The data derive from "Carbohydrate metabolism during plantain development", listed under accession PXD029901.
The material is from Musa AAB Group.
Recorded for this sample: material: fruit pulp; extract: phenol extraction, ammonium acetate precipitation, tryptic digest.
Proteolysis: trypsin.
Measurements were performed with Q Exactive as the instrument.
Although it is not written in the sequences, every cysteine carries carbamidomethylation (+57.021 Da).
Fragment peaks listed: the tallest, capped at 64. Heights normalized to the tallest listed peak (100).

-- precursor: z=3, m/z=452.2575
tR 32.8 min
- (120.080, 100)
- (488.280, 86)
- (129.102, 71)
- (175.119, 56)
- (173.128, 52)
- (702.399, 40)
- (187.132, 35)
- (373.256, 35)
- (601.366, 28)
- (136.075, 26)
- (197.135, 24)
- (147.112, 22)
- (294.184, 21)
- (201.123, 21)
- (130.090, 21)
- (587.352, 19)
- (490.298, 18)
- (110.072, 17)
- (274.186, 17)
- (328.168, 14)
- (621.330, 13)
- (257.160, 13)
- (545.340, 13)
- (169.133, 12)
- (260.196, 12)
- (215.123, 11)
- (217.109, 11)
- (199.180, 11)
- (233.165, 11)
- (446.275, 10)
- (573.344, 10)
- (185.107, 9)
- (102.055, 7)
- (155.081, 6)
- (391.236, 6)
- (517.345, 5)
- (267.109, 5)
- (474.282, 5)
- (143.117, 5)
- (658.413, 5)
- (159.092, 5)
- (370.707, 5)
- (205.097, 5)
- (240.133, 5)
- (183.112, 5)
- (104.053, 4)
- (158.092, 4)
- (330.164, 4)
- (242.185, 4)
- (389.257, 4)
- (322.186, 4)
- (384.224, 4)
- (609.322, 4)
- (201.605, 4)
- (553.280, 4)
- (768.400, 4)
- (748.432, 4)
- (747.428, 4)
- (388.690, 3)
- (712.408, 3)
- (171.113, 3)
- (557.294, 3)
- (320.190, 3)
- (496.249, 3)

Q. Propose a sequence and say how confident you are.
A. LAHEIGFPVMIK
How sure: near certain

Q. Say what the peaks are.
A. 102.055: immonium E, 104.053: immonium M, 110.072: immonium H, 120.080: immonium F, 129.102: y1-H2O, 147.112: y1, 242.185: y2-H2O, 260.196: y2, 294.184: y5^2, 322.186: b3, 328.168: internal-PVM, 391.236: y3, 490.298: y4, 587.352: y5, 621.330: b6, 768.400: b7

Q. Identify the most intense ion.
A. Identity of m/z 120.080: immonium F - the immonium ion of phenylalanine.